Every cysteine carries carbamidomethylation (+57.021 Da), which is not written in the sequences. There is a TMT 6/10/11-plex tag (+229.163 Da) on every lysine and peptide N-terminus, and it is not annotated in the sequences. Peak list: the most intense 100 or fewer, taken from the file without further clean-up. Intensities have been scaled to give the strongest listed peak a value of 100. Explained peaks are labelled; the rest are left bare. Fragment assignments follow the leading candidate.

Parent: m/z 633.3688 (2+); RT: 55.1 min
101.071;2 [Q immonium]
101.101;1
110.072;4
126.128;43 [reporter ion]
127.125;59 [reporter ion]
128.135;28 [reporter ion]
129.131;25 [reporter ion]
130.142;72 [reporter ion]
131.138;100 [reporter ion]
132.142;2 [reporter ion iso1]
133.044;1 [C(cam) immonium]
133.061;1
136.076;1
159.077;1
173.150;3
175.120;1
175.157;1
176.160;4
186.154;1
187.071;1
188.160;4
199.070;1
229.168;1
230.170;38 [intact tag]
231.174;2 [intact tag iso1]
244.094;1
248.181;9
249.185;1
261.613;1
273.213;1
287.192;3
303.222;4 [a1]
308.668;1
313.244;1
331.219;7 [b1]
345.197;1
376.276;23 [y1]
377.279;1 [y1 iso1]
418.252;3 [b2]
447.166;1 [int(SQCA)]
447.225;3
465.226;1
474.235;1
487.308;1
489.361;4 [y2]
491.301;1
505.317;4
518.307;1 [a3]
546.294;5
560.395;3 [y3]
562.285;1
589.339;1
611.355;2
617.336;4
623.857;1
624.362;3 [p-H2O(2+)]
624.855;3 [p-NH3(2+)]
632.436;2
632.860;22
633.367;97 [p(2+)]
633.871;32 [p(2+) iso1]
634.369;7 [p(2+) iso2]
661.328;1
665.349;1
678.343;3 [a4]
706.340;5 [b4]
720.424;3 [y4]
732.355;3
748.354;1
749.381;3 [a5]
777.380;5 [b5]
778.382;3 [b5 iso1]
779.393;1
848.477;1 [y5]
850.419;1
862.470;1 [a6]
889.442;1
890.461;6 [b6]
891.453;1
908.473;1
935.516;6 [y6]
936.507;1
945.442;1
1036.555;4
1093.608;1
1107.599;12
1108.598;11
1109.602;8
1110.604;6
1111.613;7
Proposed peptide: TSQCALK
Estimated confidence: 99%
Mods: only the fixed ones
Chemical formula: C48[13C]8H98N12[15N]2O16S
Calculated mass: 1264.7215 Da
Error: +1.2 ppm
Protein: Vitellogenin domain-containing protein (APOB, A0ABI7X5H2)
Position in protein: 89-95
Measured neutral mass: 1264.723 Da
Order not shown by the fragments: none

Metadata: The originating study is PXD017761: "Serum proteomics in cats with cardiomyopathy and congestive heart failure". Biological source: Felis catus. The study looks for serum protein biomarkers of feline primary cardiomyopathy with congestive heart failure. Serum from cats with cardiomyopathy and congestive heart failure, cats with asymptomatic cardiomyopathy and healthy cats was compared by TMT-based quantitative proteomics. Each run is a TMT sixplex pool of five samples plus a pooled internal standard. Conditions of this sample: material: serum. The protease here was trypsin. The data come from Q Exactive.